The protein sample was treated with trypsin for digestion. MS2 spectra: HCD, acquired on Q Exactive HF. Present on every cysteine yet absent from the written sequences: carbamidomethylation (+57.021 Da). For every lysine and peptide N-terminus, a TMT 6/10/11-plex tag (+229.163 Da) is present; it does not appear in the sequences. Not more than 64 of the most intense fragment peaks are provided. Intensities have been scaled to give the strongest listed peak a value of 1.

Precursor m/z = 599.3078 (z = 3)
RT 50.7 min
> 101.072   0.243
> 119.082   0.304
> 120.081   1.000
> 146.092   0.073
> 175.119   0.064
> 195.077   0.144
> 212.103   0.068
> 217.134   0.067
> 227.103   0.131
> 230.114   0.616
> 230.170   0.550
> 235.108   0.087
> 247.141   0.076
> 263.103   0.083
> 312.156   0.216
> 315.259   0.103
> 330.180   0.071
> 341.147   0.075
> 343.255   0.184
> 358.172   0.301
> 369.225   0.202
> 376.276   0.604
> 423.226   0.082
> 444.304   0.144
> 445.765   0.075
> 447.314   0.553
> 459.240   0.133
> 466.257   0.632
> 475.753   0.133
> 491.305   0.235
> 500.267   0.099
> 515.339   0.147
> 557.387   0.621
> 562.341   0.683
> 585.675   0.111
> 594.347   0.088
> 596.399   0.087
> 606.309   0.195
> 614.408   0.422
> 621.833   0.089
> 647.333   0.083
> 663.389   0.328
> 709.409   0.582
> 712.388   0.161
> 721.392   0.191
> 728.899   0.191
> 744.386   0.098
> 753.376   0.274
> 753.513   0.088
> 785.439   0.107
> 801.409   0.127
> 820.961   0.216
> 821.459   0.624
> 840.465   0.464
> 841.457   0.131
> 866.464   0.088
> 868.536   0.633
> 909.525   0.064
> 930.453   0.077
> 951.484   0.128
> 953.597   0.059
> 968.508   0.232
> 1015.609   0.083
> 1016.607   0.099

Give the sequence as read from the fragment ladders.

At charge 3+, a precursor m/z of 599.3078 gives a neutral mass of 1794.902 Da.

The y series goes from the C-terminus, and its starting value is water plus a proton (19.018):
y1 175.119: +156.101 = R
y3 369.225: +194.106 = a gap consistent with P + P
y4 500.267: +131.042 = M
y5 647.333: +147.066 = F
y6 744.386: +97.053 = P
y7 801.409: +57.023 = G
y8 930.453: +129.044 = E
Intact peptide (MH+) less the final y ion: 865.46 = a stretch of undetermined residues

Take a proton (1.007) as the start and read the b series from the N-terminus:
b2 459.240: +458.233 = a gap (could be D + N, after taking off the terminal +229.16, in either order)
b3 606.309: +147.069 = F
b4 753.376: +147.067 = F
b5 866.464: +113.088 = L/I

So far the sequence reads [458.233 Da]FFLEGPFM[194.106 Da]R, with masses in place of the unread parts. Each L may be isoleucine.

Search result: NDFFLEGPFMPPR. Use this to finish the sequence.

458.233 Da is [TMT6plex]-ND, whose residues add up to 458.233.
194.106 Da is PP, whose residues add up to 194.106.
Whole peptide: calculated 1794.897 Da, measured 1794.902.

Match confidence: very high
Assigned peaks: 120.081: Imm-F; 175.119: y1; 230.170: whole tag; 369.225: y3; 459.240: b2; 500.267: y4; 606.309: b3; 647.333: y5; 744.386: y6; 753.376: b4; 801.409: y7; 866.464: b5; 930.453: y8